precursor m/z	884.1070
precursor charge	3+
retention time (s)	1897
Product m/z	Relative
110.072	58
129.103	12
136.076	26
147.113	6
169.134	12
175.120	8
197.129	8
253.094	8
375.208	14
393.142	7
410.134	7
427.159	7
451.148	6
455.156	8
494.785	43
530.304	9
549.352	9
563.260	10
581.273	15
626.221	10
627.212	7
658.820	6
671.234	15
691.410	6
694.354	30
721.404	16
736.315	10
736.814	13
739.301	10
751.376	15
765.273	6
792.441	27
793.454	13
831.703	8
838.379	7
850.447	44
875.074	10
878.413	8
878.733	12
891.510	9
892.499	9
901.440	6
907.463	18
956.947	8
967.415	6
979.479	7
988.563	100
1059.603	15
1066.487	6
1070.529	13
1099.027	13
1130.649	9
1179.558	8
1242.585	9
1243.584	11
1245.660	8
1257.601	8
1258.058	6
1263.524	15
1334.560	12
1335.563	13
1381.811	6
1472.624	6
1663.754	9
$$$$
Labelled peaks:
175.12	y1
549.35	y4
721.40	y6
792.44	y7
891.51	y8
988.56	y9
494.79	y9^2
1059.60	y10
530.30	y10^2
1130.65	y11
1245.66	y12
253.09	b2
581.27	b5
694.35	b6
751.38	b7
850.45	b8
907.46	b9
1070.53	b10
1242.59	b12
563.26	b5-H2O
956.95	b19-NH3^2
169.13	internal PV-CO
197.13	internal PV
393.14	internal GYGD
451.15	internal GDYD
110.07	immonium H
136.08	immonium Y
1243.58	b12 13C
Best hit: HDQSILGVGYGDYDAAPVAGDVFKR
Match confidence: high
Other possibilities: none found
PTMs: none; Formula: C118H176N32O38; Calculated mass: 2649.2823 Da; Error: +6.3 ppm; Source protein: Phosphonate ABC transporter, periplasmic phosphonate-binding protein, putative (DVU_1937, Q72AQ5); Protein's organism: Nitratidesulfovibrio vulgaris

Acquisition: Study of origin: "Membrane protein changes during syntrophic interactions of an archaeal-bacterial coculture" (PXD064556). The study covers Nitratidesulfovibrio vulgaris str. Hildenborough and Methanococcus maripaludis S2. Sample details: material: whole cells; medium: CCMA medium, anaerobic, 37 °C; time: stationary phase. The proteins were cleaved with trypsin. Instrument and fragmentation method: Orbitrap Exploris 480, HCD.